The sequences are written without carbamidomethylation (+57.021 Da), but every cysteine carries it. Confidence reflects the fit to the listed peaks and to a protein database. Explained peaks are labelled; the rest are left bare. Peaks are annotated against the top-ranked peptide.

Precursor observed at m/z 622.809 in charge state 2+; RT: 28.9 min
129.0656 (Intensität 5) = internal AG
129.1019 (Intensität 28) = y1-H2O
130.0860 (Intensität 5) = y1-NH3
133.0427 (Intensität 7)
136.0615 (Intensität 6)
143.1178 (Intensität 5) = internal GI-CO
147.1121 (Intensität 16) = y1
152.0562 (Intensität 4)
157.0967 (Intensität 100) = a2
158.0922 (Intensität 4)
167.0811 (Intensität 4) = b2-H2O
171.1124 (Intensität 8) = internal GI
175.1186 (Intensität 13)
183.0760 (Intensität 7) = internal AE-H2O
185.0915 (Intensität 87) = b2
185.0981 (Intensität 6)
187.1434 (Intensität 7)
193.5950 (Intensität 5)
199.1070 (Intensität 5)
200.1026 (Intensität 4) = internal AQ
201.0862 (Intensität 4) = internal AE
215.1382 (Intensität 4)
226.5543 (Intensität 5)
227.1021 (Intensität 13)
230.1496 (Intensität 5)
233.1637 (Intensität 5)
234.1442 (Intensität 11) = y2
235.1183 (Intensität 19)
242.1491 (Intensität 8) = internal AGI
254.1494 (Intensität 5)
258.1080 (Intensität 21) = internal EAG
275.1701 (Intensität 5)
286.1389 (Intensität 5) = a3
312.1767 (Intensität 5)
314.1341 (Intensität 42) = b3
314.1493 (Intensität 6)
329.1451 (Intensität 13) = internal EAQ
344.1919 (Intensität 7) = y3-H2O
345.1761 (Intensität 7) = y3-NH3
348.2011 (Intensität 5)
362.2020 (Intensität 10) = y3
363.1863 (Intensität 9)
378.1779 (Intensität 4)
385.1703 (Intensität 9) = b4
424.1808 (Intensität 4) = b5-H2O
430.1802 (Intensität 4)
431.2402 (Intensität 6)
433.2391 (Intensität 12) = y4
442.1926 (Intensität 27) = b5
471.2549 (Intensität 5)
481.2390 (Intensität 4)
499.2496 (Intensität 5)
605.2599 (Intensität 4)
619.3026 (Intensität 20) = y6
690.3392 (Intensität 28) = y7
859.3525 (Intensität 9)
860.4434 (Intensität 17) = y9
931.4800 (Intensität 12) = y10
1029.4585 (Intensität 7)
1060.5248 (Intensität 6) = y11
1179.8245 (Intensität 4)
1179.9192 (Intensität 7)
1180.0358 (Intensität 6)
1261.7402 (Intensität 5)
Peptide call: [Delta:H(2)C(2)]-SAEAGIAGEAQSK [90%]
Monoisotopic mass: 1243.6044 Da
Bond coverage: 10 of 12
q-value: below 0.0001
Species: Homo sapiens
Precursor neutral mass: 1243.603 Da
Residues the ladder does not order: S1-A2, G8-E9

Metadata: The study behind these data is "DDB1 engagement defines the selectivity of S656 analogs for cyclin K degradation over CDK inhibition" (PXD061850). Sample source (organism): Homo sapiens. The sample: strain: OCI-AML5; material: cells. The protease used was trypsin. Instrument: Q Exactive HF (fragmentation by HCD).